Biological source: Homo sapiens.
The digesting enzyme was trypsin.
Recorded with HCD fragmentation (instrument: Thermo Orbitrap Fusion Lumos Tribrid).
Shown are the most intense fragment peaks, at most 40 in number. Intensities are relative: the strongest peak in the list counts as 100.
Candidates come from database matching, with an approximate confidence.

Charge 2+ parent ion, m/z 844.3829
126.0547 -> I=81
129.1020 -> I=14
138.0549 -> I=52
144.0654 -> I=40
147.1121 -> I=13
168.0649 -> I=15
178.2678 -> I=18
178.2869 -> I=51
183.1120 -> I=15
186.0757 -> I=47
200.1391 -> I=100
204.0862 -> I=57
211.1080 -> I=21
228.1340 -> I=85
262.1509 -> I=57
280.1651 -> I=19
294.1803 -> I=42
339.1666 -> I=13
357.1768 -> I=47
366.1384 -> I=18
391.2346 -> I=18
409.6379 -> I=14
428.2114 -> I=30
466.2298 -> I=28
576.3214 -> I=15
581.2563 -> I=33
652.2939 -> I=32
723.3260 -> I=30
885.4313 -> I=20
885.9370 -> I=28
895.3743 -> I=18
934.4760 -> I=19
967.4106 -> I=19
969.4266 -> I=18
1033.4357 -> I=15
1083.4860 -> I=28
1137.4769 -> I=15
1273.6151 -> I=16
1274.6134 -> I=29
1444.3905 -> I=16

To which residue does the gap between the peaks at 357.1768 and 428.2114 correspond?
gap=71.0346; residue=alanine (A); residue mass=71.0371

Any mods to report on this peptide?
Yes. On the peptide: oxidation on M8.

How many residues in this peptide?
Peptide length = 15 residues.

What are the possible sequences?
  NLEAINYM(ox)AADGDFK, firm

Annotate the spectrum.
129.10 -> y1-H2O | 147.11 -> y1 | 200.14 -> a2 | 211.11 -> b2-NH3 | 228.13 -> b2 | 294.18 -> y2 | 339.17 -> b3-H2O | 357.18 -> b3 | 428.21 -> b4 | 466.23 -> y4 | 581.26 -> y5 | 652.29 -> y6 | 723.33 -> y7 | 969.43 -> y9-CH4SO | 1033.44 -> y9